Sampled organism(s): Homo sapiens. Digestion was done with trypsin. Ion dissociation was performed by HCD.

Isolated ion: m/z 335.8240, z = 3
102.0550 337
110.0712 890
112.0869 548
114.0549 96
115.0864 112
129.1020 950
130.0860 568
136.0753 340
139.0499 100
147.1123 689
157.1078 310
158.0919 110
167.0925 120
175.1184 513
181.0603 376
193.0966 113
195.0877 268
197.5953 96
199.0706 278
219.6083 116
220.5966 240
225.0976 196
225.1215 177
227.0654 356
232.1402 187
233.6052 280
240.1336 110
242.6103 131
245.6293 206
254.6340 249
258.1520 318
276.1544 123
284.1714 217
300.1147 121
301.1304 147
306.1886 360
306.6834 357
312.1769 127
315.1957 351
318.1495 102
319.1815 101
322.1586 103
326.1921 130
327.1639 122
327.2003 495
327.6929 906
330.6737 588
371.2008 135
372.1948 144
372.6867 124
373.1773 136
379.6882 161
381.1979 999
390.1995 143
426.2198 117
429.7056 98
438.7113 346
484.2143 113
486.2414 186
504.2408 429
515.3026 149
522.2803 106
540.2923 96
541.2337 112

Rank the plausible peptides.
EDTRGGNEK, very high

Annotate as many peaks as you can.
102.0550 (a1) | 112.0869 (Imm-R-NH3) | 129.1020 (y1-H2O) | 130.0860 (y1-NH3) | 147.1123 (y1) | 227.0654 (b2-H2O) | 242.6103 (b4-H2O++) | 276.1544 (y2) | 322.1586 (y6-NH3++) | 330.6737 (y6++) | 372.6867 (y7-NH3++) | 381.1979 (y7++) | 390.1995 (y3) | 429.7056 (y8-H2O++) | 438.7113 (y8++) | 484.2143 (b4-H2O) | 504.2408 (y5) | 541.2337 (b5-H2O)

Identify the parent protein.
Leucine-rich repeat flightless-interacting protein 1 (LRRFIP1, Q32MZ4), residues 790 to 798.